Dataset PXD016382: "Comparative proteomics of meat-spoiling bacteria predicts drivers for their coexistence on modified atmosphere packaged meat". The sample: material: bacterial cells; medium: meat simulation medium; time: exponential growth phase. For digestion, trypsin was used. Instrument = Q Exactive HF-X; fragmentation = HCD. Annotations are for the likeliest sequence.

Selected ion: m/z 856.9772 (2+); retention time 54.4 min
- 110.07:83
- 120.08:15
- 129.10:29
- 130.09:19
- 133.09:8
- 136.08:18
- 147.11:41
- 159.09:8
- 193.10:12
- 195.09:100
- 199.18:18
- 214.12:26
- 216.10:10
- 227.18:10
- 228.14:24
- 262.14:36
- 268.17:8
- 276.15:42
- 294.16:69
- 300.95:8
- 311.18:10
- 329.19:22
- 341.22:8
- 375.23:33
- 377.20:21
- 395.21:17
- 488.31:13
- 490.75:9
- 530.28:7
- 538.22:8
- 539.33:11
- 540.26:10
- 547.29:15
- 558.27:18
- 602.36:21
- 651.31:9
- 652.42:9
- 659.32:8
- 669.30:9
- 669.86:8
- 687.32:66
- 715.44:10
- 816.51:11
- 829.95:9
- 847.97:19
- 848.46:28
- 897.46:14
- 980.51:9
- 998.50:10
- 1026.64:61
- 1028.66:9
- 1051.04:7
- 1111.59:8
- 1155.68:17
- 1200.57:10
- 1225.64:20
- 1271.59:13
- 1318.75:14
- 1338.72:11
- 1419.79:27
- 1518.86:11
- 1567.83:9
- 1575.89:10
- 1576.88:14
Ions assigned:
110.07,immonium H
129.10,y1-H2O
130.09,y1-NH3
136.08,immonium Y
147.11,y1
195.09,b2
199.18,int(IL-CO)
227.18,int(IL)
228.14,int(LN)
262.14,y2
276.15,b3-H2O
294.16,b3
311.18,int(TLN-H2O)
329.19,int(TLN)
341.22,int(LNI)
375.23,y3
377.20,b4-H2O
395.21,b4
488.31,y4
490.75,b9-H2O++
530.28,a5
539.33,int(PLTLN)
540.26,b5-H2O
547.29,b10-H2O++
558.27,b5
602.36,y5
652.42,int(PLTLNI)
659.32,a6
669.30,b6-H2O
669.86,b12++
687.32,b6
715.44,y6
847.97,precursor-H2O++
848.46,precursor-NH3++
897.46,b8
980.51,b9-H2O
998.50,b9
1026.64,y9
1111.59,b10
1155.68,y10
1225.64,b11
1318.75,y11
1338.72,b12
1419.79,y12
1518.86,y13
1575.89,y14
1576.88,y14 isotope
Best hit: HGVTYEPLTLNILDK [very high]
Calculated mass: 1711.9145 Da
Error: +14.8 ppm
Share of listed intensity explained: 86%
Bonds covered: 13 of 14